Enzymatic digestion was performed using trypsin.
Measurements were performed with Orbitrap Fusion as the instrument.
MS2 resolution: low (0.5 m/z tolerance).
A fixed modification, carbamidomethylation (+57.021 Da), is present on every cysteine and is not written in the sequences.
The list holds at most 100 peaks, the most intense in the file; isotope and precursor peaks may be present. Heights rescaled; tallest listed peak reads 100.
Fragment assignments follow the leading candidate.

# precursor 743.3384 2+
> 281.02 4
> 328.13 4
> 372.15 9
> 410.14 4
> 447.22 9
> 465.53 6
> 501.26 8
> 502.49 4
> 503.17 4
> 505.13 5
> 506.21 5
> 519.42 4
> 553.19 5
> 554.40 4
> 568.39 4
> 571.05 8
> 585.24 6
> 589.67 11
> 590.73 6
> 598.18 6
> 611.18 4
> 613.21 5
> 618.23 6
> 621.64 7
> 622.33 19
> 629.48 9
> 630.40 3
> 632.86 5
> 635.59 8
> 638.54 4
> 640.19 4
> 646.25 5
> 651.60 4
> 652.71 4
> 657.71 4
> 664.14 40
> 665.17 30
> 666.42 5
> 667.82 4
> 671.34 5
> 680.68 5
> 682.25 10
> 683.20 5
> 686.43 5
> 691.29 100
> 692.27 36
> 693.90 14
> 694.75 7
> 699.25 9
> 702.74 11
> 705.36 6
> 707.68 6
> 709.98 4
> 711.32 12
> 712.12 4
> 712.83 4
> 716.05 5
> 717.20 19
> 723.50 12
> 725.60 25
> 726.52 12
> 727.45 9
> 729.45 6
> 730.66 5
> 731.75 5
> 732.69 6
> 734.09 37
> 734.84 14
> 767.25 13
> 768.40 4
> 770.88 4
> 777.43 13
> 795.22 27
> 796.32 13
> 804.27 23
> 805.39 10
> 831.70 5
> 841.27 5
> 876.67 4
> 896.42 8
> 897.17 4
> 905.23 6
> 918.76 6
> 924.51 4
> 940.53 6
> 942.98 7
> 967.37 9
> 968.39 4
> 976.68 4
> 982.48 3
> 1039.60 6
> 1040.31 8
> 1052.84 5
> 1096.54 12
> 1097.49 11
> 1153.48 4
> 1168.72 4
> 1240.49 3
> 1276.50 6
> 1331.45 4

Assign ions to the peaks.
447.22 y5, 691.29 y7, 804.27 y8, 967.37 y9, 622.33 y11 2+, 682.25 b5, 795.22 b6, 1039.60 b8, 1153.48 b10, 1240.49 b11, 501.26 b4-H2O, 664.14 b5-H2O, 777.43 b6-H2O, 372.15 b3-H2O or y4-H2O, 1096.54 y10 or b9, 734.09 p-H2O 2+, 683.20 b5 M+1, 692.27 y7 M+1, 796.32 b6 M+1, 805.39 y8 M+1, 968.39 y9 M+1

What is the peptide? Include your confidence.
ELM[Oxidation]EYLPM[Oxidation]GGSAR [0.99]

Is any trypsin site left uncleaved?
No.

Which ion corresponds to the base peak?
The ion observed at m/z 691.29 is y7. It represents the last 7 residues (PMGGSAR), charge 1+.

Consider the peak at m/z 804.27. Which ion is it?
That's y8 at m/z 804.27, in other words the last 8 residues (LPMGGSAR), charge 1+.